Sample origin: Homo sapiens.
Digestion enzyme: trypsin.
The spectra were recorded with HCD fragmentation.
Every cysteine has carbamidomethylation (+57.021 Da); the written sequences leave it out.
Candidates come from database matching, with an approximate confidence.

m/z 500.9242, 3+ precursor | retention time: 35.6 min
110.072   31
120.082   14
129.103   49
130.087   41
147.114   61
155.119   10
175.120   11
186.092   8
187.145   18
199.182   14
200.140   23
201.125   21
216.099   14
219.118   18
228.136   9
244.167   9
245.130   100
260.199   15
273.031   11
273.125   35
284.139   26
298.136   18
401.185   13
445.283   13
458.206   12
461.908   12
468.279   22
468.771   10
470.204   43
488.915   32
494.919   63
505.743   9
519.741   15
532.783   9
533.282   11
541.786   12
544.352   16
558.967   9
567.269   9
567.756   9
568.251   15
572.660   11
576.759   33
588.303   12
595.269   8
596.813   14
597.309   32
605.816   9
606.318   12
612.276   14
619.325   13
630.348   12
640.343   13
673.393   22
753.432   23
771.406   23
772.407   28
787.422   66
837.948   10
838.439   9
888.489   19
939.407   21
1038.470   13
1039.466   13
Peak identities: 147.114 is y1 +K, 260.199 is y2 +I, 445.283 is y4 +NA, 544.352 is y5 +V, 673.393 is y6 +E, 888.489 is y8 +TN, 541.786 is y10^2 +GH, 605.816 is y11^2 +Q, 129.103 is y1-18, 130.087 is y1-17, 532.783 is y10-18^2, 596.813 is y11-18^2, 597.309 is y11-17^2, 273.125 is b2-18, 401.185 is b3-18, 458.206 is b4-18, 595.269 is b5-18, 298.136 is b5-18^2, 939.407 is b8-18, 470.204 is b8-18^2, 1038.470 is b9-18, 519.741 is b9-18^2, 576.759 is b10-18^2, 612.276 is b11-18^2, 494.919 is precursor-18^3, 216.099 is TN internal, 110.072 is imm H, 120.082 is imm F, 533.282 is y10-18^2 13C, 606.318 is y11^2 13C, 1039.466 is b9-18 13C
Proposed peptides:
* [+42.0106]-TFQGHTNEVNAIK - 99%
Modified residues: acetylation on the N-terminus; Theoretical neutral mass: 1499.7369 Da; Mass error: +9.3 ppm; Stretches of unproven order: T1-F2, G4-H5, T6-N7, N10-A11